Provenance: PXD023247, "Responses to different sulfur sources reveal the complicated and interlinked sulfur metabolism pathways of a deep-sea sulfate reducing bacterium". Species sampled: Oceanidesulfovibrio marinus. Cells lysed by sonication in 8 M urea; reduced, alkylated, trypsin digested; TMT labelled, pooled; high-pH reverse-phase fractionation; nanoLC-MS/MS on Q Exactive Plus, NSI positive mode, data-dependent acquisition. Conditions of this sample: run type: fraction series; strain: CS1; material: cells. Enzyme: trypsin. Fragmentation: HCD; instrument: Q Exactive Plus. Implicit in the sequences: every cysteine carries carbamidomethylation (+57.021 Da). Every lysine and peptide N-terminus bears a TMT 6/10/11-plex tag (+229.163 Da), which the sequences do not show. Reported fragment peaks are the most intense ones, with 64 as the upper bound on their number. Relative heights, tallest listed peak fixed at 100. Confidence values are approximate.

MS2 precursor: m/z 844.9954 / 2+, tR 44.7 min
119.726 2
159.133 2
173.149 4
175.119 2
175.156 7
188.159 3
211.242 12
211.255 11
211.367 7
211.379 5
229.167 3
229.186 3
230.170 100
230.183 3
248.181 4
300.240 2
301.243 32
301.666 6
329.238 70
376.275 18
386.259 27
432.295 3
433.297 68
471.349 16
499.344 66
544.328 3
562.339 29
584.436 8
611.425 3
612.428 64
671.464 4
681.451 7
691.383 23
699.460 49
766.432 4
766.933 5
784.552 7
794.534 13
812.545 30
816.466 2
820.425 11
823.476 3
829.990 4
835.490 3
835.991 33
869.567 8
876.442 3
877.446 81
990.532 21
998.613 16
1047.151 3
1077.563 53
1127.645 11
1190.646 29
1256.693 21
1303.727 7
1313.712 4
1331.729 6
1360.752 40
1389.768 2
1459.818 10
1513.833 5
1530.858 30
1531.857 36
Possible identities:
  VGLLSIGEEEGK [0.99]
Molecular formula: C69[13C]8H131N15[15N]2O24
Precursor mass error: +0.0 ppm
From protein: Phosphate acyltransferase (plsX, A0A6P1ZE44)
Position in protein: 196-207
Order taken from the database: none
Fragment annotation:
cleaved tag: 230.17
y6: 877.45
b1: 329.24
y2: 433.30
b3: 499.34
b4: 612.43
y8: 1077.56
b5: 699.46
y11: 1360.75
precursor-18^2+: 835.99
a1: 301.24
b6: 812.55
y3: 562.34
y9: 1190.65
b2: 386.26
y4: 691.38
y7: 990.53
b10: 1256.69
y1: 376.28
a3: 471.35
b8: 998.61
b6-18: 794.53
y5: 820.43
b9: 1127.65
a4: 584.44
b7: 869.57
y10: 1303.73
a6: 784.55
b5-18: 681.45
a5: 671.46
b11: 1313.71
y3-18: 544.33